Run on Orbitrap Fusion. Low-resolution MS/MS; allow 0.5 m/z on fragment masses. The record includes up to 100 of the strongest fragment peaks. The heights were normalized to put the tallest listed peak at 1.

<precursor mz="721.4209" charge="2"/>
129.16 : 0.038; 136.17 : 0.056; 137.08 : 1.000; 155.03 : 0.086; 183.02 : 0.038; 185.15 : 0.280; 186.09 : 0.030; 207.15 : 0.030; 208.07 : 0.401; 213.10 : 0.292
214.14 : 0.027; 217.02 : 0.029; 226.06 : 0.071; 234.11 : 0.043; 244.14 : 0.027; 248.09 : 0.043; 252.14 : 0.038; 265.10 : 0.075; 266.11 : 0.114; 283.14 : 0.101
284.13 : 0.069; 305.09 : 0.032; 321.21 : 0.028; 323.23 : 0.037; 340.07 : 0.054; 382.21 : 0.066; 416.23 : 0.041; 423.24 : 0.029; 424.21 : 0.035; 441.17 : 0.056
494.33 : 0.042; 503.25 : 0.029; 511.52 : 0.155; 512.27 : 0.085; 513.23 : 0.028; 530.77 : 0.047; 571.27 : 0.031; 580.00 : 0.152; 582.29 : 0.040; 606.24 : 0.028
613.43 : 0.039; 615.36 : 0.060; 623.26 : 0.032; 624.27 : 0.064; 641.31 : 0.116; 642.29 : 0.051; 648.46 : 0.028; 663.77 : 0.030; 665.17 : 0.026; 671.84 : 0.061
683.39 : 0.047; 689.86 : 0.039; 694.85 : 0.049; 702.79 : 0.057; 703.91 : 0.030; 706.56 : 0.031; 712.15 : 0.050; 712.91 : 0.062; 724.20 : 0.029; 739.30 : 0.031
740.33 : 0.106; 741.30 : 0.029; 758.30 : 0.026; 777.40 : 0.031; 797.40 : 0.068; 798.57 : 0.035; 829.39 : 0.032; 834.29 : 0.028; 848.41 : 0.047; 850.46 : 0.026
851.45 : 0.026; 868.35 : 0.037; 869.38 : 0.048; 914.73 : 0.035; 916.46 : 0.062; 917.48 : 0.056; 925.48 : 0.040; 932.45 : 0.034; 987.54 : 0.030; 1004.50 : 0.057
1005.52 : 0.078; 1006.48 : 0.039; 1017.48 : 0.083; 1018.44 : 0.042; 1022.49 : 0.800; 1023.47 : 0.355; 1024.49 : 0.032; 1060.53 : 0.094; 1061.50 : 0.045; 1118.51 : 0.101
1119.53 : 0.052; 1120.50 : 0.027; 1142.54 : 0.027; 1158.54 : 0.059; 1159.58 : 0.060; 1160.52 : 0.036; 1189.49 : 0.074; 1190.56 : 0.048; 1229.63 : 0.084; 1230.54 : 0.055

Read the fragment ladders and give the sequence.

For precursor m/z 721.4209 and charge 2+: neutral mass 1440.827 Da.

y-ion series, C-terminus onward, starting at 19.018 (water plus a proton):
y? 155.03: +136.01 = unidentified residues
y? 283.14: +128.11 = K/Q
y? 382.21: +99.07 = V
y? 582.29: +200.08 = a mass that would fit A + E, or L/I + S, or T + V
y? 683.39: +101.10 = T
y? 797.40: +114.01 = N
y? 925.48: +128.08 = K/Q
y? 1022.49: +97.01 = P
y? 1158.54: +136.05 = unidentified residues
y? 1229.63: +71.09 = A
What is left from the last y ion to MH+: 212.20 = a mass that would fit D + P, or L/I + V

From a start of one proton (1.007), the b ions read from the N-terminal end:
b2 213.10: +212.09 = a mass that would fit D + P, or L/I + V
b? 1060.53: +847.43 = unidentified residues
b? 1159.58: +99.05 = V
Last b ion to MH+ minus water: 264.24 = a mass that would fit T + Y

These steps get as far as {212.09}A{136.05}P(K/Q)NT{200.08}V(K/Q){136.01}, leaving the gaps open.

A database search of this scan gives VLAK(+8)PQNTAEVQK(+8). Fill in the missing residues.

VL accounts for the 212.09 gap (calc. 212.152).
K(+8) accounts for the 136.05 gap (calc. 136.109).
AE accounts for the 200.08 gap (calc. 200.080).
K(+8) accounts for the 136.01 gap (calc. 136.109).
The peptide's calculated mass is 1440.827 Da.

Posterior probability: 99%
Fragment annotation:
mz,ion
137.08,y1-H2O
155.03,y1
185.15,a2
213.10,b2
265.10,y2-H2O
266.11,b3-H2O or y2-NH3
283.14,y2
382.21,y3
580.00,y10++
582.29,y5
683.39,y6
797.40,y7
798.57,y7 isotope
925.48,y8
1004.50,y9-H2O
1022.49,y9
1023.47,y9 isotope
1060.53,b10
1061.50,b10 isotope
1142.54,b11-NH3
1158.54,y10
1159.58,b11
1160.52,b11 isotope
1229.63,y11
1230.54,y11 isotope